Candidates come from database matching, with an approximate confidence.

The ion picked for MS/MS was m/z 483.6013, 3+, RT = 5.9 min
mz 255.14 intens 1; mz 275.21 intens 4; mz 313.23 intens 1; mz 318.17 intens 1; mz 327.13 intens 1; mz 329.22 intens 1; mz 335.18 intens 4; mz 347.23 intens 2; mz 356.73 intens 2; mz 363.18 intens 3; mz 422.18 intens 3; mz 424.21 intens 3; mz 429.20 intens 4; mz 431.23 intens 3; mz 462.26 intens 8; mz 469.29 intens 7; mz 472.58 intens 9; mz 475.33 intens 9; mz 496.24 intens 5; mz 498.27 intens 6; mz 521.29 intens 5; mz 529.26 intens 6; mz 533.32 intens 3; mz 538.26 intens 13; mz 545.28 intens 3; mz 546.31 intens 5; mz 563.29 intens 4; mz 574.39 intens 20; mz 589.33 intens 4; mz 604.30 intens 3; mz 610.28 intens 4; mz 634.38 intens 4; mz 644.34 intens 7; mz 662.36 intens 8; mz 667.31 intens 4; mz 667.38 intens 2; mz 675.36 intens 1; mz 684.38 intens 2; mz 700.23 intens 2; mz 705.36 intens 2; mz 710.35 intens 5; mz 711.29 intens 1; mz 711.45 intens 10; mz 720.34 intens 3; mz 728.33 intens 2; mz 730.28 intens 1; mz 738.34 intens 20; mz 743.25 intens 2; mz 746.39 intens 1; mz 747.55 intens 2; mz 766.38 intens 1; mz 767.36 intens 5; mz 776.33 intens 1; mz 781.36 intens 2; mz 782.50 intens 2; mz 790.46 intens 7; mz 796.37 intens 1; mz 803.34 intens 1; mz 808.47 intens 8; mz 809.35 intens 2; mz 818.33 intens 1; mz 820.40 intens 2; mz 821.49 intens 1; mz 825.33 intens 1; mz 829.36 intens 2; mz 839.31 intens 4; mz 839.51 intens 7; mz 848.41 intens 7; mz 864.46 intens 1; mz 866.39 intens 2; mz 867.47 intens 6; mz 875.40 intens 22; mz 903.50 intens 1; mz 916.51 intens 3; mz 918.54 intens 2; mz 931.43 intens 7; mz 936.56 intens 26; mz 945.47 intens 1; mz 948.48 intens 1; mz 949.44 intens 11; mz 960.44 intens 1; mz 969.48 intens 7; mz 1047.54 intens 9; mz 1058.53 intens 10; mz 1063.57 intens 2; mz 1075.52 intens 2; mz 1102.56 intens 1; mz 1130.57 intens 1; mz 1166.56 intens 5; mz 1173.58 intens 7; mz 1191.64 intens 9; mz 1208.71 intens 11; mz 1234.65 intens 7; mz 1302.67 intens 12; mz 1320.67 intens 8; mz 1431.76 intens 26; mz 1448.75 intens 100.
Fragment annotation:
mz,ion
275.21,y(2)
329.22,internal TVK
347.23,y(6)-H2O++
429.20,b(9)-H2O++
475.33,y(4)
529.26,b(11)-H2O++
538.26,b(11)++
563.29,internal PGAHVT
574.39,y(5)
610.28,b(6)
667.31,b(7)
710.35,a(8)
711.45,y(6)
720.34,b(8)-H2O
738.34,b(8)
782.50,y(7)
821.49,y(8)-H2O
839.51,y(8)
875.40,b(9)
918.54,y(9)-H2O
936.56,y(9)
1075.52,b(11)
1208.71,y(12)
1302.67,b(13)
Rank 1: [Glu->pyro-Glu]-EESGKPGAHVTVKK [moderate]
Neutral mass: 1447.782 Da

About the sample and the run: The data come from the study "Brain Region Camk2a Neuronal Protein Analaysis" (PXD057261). The sample was obtained from Mus musculus. Sample conditions: extract: BONCAT-labelled protein enrichment (DBCO beads). Digestion: trypsin. MS instrument: timsTOF Pro.